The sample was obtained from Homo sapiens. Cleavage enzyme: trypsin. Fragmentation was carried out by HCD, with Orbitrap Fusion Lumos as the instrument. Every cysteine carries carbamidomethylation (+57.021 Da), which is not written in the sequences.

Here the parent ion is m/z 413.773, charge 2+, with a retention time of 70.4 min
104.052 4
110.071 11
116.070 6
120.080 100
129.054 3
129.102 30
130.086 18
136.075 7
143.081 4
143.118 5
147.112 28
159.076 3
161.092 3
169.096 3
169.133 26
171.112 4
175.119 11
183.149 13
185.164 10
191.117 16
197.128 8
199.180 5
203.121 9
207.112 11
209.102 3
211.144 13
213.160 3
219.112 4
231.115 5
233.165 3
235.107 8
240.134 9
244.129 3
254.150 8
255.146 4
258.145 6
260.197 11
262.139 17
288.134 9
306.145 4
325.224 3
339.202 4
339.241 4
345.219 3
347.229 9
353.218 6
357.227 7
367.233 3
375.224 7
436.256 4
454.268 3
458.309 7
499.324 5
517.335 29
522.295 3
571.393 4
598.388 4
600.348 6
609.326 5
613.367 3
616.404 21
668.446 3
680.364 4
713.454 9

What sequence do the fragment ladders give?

The precursor at m/z 413.773, charge 2+, has a neutral mass of 825.531 Da.

y series, reading in from the C-terminus, initial value water plus a proton (19.018):
y1 147.112: +128.094 = K
y2 260.197: +113.085 = L/I
y3 347.229: +87.032 = S
y5 517.335: +170.106 = possibly A + V, or G + L/I (order not shown)
y6 616.404: +99.069 = V
y7 713.454: +97.050 = P
Interval from the last y ion to the full peptide (MH+): 113.08 = L/I

The b series goes from the N-terminus, and its starting value is a proton (1.007):
b2 211.144: +210.137 = possibly L/I + P (order not shown)
b(n) 367.233: +156.089 = possibly R, or G + V (order not shown)

From b 367.233, y 517.335 and the neutral mass: 57.02 = G
From b 367.233, y 347.229 and the neutral mass: 113.08 = L/I

The matching sequence is LPVGLSLK, which has a calculated mass of 825.532 Da. These steps cannot tell L from I.

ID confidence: almost certain, 99%
Peak annotations: y1 (147.112) | y2 (260.197) | y3 (347.229) | y5 (517.335) | y6 (616.404) | y7 (713.454) | y7(2+) (357.227) | b2 (211.144) | b4 (367.233) | y1-18 (129.102) | y1-17 (130.086) | y5-18 (499.324) | y6-18 (598.388) | a2 (183.149) | a4 (339.241) | GLS-18 internal (240.134) | PVG internal (254.150) | GLS internal (258.145) | PVGLS internal (454.268)